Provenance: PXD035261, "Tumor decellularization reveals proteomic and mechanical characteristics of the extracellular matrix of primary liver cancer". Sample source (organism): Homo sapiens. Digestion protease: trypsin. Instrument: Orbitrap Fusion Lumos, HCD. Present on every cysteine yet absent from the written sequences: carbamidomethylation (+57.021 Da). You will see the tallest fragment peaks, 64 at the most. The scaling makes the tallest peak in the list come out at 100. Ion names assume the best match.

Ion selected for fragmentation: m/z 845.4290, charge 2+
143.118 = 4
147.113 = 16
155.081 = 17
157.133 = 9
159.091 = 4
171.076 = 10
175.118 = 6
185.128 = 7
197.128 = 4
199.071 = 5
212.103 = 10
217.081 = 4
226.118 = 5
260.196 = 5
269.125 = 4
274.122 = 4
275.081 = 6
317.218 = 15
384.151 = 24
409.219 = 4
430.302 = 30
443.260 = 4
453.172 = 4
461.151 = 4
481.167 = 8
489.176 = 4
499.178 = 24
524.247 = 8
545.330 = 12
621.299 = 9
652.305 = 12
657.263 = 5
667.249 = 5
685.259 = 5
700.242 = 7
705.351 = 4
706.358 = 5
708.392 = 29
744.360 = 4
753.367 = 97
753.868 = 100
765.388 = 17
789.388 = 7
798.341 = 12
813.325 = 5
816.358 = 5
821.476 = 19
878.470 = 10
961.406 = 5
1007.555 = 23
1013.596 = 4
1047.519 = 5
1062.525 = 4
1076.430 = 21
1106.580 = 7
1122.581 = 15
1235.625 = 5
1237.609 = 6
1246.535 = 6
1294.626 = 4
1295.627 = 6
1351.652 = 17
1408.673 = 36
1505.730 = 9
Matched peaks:
| m/z | ion |
|---|---|
| 147.113 | y1 |
| 155.081 | int(PG) |
| 157.133 | a2 |
| 159.091 | imm. W |
| 185.128 | b2 |
| 212.103 | int(PGG) |
| 226.118 | int(APG) |
| 260.196 | y2 |
| 269.125 | int(PGGG) |
| 317.218 | y3 |
| 384.151 | int(PGGGD) |
| 430.302 | y4 |
| 499.178 | int(PGGGDD) |
| 545.330 | y5 |
| 708.392 | y6 |
| 744.360 | y14-H2O(2+) |
| 753.367 | y14(2+) |
| 753.868 | y14(2+) iso1 |
| 821.476 | y7 |
| 1007.555 | y8 |
| 1122.581 | y9 |
| 1237.609 | y10 |
| 1294.626 | y11 |
| 1295.627 | y11 iso1 |
| 1351.652 | y12 |
| 1408.673 | y13 |
| 1505.730 | y14 |
Shortlist:
#1 LAPGGGDDWIYDLGIK, 99%
Modified residues: none; Intensity explained: 69%; From protein: Carboxypeptidase B2 (CPB2, Q96IY4); Position in protein: 364-379; Protein's organism: Homo sapiens; Precursor neutral mass: 1688.843 Da; Specificity: one end was not made by the enzyme; Order taken from the database: L1-A2